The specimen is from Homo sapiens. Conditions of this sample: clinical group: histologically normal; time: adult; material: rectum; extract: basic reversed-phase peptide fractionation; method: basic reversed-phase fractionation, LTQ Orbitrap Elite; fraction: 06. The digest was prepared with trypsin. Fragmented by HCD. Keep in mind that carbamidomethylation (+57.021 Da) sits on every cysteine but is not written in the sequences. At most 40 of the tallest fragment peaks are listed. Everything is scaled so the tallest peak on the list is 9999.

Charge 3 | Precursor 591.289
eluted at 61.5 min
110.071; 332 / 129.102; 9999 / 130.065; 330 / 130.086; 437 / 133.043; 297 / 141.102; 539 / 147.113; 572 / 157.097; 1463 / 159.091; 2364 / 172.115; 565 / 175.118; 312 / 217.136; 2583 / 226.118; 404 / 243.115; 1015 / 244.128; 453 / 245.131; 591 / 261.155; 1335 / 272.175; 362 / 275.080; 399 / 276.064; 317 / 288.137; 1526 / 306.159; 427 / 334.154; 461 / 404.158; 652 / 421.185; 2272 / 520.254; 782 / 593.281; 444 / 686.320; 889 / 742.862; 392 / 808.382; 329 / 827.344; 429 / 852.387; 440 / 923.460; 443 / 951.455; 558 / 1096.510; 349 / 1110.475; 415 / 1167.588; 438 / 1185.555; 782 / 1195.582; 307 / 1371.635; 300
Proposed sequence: GVMLWGWREHVCNK (prob. 99%)
Modifications: only the fixed ones
Matched intensity: 78%
Bonds covered: 8 of 13
Precursor neutral mass: 1770.845 Da
Order taken from the database: G1-V2, G6-H10
Fragment ions:
mz,ion
110.071,imm. H
129.102,a2+
130.086,y1-NH3+
133.043,imm. C(cam)
147.113,y1+
157.097,b2+
159.091,imm. W
217.136,internal-ML-CO
244.128,y2-NH3+
245.131,internal-ML
261.155,y2+
275.080,internal-CN
288.137,b3+
404.158,y3-NH3+
421.185,y3+
520.254,y4+
593.281,y9++
686.320,y10++
742.862,y11++
808.382,y12++
1185.555,y9+
1371.635,y10+